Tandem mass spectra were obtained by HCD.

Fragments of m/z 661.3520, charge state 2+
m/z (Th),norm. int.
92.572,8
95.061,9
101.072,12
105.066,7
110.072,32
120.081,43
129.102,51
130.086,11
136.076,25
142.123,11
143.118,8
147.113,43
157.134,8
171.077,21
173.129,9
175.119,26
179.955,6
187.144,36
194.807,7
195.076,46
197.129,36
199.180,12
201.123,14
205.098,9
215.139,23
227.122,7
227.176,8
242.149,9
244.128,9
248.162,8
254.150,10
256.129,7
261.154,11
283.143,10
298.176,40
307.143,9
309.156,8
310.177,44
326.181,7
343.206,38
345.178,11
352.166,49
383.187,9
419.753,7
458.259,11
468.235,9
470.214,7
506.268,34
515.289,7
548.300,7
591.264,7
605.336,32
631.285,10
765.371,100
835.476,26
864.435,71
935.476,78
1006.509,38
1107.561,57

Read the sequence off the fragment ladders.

From precursor m/z 661.3520 and charge 2+, the neutral mass comes to 1320.689 Da.

y-ion ladder, read starting at the C-terminus, from H2O plus a proton (19.018):
y1 175.119: +156.101 = R
y3 343.206: +168.087 = possibly A + P (order not shown)
y4 506.268: +163.062 = Y
y5 605.336: +99.068 = V
y6 765.371: +160.035 = C(+57.02)
y7 864.435: +99.064 = V
y8 935.476: +71.041 = A
y9 1006.509: +71.033 = A
y10 1107.561: +101.052 = T
The whole peptide (MH+) lies 214.14 above the last y ion, matching possibly L/I + T (order not shown)

b series from the N-terminal end, starting value H+ (1.007):
b2 215.139: +214.132 = possibly L/I + T (order not shown)
b(n) 458.259: +243.120 = possibly D + K, or G + W, or R + S (order not shown)

Putting the steps together: [214.132 Da]TAAVC(cam)VY[168.087 Da]R. This is not a full sequence.

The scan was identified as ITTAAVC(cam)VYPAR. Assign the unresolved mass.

IT weighs 214.132, for the gap of 214.132.
PA weighs 168.090, for the gap of 168.087.
The whole peptide comes to 1320.686 Da, against 1320.689 measured.

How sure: 0.99
Annotated peaks:
  175.12 y1
  343.21 y3
  506.27 y4
  605.34 y5
  765.37 y6
  383.19 y6++
  864.44 y7
  935.48 y8
  468.24 y8++
  1006.51 y9
  1107.56 y10
  215.14 b2
  458.26 b5
  326.18 y3-NH3
  197.13 b2-H2O
  298.18 b3-H2O
  187.14 a2
  242.15 int. AAV
  244.13 int. TAA
  345.18 int. TTAA
  136.08 imm Y